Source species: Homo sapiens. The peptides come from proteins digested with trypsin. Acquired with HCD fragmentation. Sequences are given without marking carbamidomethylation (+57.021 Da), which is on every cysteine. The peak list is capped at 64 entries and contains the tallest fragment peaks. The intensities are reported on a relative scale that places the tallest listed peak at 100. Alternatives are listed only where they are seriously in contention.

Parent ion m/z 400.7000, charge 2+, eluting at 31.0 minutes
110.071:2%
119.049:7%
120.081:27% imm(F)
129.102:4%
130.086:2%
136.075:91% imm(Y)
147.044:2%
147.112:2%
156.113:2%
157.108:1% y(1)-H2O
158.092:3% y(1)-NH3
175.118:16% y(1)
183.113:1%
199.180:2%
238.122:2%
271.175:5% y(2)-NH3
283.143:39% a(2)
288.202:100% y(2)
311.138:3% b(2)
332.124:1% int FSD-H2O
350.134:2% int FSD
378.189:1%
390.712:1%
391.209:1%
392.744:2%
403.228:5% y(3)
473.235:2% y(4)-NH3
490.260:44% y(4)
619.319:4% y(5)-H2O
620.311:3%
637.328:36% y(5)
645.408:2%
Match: YFSDLR
Certainty: almost certain, 99%
PTMs: none
Theoretical neutral mass: 799.3865 Da
Precursor mass error: -1.3 ppm
Explained intensity: 91%
Source protein: Exportin-7 (XPO7, Q9UIA9)
Residues: 1015-1020
Taxon: Homo sapiens
Observed mass: 799.385 Da